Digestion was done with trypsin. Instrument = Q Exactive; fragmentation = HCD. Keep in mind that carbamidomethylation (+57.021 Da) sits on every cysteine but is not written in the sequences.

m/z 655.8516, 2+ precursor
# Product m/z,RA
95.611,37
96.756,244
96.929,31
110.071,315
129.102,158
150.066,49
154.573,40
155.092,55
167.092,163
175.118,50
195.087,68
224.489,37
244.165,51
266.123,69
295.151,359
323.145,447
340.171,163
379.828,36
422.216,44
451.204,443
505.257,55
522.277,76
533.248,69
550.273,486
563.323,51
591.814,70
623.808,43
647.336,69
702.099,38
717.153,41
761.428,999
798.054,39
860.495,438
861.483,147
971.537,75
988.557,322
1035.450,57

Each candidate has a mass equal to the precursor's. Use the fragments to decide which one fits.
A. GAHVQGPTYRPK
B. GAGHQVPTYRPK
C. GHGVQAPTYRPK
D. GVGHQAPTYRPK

Answer: B
Matched b and y ions by option: 7 for A, 9 for B, 6 for C and 5 for D.

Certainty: near certain
Explained peaks:
  244.17 y2
  563.32 y4
  761.43 y6
  860.50 y7
  988.56 y8
  591.81 y10²⁺
  323.15 b4
  451.20 b5
  550.27 b6
  129.10 y1-H2O
  971.54 y8-NH3
  533.25 b6-NH3
  295.15 a4
  522.28 a6
  167.09 int. GH-CO
  195.09 int. GH
  266.12 int. HQ
  422.22 int. GHQV
  110.07 immonium H